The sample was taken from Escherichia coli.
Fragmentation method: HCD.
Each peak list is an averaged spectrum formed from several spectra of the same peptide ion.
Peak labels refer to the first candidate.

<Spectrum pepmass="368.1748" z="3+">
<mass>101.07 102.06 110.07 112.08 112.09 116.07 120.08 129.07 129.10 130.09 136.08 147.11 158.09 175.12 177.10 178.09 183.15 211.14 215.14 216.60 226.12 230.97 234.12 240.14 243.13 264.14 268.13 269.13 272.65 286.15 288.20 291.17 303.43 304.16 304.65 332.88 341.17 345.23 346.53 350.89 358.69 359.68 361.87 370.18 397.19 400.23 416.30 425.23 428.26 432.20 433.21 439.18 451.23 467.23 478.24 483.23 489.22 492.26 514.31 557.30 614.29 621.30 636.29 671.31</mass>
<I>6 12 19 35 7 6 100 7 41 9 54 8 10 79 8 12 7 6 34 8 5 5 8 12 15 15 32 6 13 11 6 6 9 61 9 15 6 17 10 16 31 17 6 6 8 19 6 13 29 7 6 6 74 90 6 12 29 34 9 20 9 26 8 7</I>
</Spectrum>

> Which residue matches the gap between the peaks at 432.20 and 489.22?
Taking the difference yields 57.02, in agreement with glycine (G), residue mass 57.02.

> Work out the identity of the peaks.
y1	175.12
y2	304.16
y3	467.23
y3++	234.12
y4	614.29
y5	671.31
y7++	478.24
b3	432.20
b3++	216.60
b4	489.22
b5	636.29
y1-NH3	158.09
y2-H2O	286.15
b4-CH4SO	425.23
immonium Q	101.07
immonium E	102.06
immonium R-NH3	112.09
immonium F	120.08
immonium Y	136.08

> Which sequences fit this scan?
  M[+15.9949]RQGFYER (0.99)

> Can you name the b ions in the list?
b3, b4 and b5.

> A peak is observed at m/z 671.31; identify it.
The annotation at m/z 671.31 is y5, which stands for the last 5 residues (GFYER), charge 1+.